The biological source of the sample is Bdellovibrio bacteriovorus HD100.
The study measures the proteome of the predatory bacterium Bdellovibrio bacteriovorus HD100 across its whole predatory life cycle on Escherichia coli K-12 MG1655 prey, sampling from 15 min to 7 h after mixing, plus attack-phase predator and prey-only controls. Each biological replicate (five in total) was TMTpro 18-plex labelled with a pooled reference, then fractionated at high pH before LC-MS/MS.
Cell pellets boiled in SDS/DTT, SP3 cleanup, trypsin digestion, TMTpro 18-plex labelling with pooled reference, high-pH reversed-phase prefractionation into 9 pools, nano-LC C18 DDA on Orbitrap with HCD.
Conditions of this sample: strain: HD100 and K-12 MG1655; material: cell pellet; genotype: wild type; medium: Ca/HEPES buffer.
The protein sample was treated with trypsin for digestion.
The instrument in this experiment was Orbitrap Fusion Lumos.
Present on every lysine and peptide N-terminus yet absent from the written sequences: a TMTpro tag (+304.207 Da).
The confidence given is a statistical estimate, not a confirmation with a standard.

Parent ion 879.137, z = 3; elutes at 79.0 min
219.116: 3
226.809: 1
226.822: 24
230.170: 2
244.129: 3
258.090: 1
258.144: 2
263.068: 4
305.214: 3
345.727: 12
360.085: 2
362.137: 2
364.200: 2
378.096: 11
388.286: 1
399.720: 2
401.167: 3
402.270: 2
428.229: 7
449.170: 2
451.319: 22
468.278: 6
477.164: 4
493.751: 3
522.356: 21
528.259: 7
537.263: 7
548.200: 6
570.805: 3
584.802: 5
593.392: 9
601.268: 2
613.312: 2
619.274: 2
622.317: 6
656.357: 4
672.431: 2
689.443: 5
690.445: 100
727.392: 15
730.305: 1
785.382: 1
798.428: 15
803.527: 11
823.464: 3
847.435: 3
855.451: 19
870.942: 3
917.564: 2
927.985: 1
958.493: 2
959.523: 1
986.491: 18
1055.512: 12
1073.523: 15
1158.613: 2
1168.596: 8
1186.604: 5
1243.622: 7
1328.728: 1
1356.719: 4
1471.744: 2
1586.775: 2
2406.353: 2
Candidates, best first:
1) YSTAAGMSIGIDDM[Oxidation]VIPAAK [99%]
PTMs: oxidation on M14
Chemical formula: C103[13C]14H193N23[15N]4O36S2
Calculated monoisotopic mass: 2634.3894 Da
Bonds covered: 17 of 19
From protein: DNA-directed RNA polymerase subunit beta' (rpoC, Q6MJ10)
Residues: 618-637
Residues whose order the peaks leave open: S2-T3, M14-V15
Annotation: y1 = 451.319 | y2 = 522.356 | y3 = 593.392 | y4 = 690.445 | y4++ = 345.727 | y5 = 803.527 | y5++ = 402.270 | b1 = 468.278 | b3 = 656.357 | b4 = 727.392 | b5 = 798.428 | b6 = 855.451 | b7 = 986.491 | b8 = 1073.523 | b9 = 1186.604 | b10 = 1243.622 | b11 = 1356.719 | b12 = 1471.744 | b13 = 1586.775 | y4-H2O = 672.431 | b8-H2O = 1055.512 | b9-H2O = 1168.596 | a7 = 958.493 | a9 = 1158.613 | internal TAA = 244.129 | internal SIG = 258.144 | internal DM[Oxidation] = 263.068 | internal DM[Oxidation]V = 362.137 | internal DDM[Oxidation] = 378.096 | internal GIDD = 401.167 | internal DDM[Oxidation]V = 477.164 | tag ion = 305.214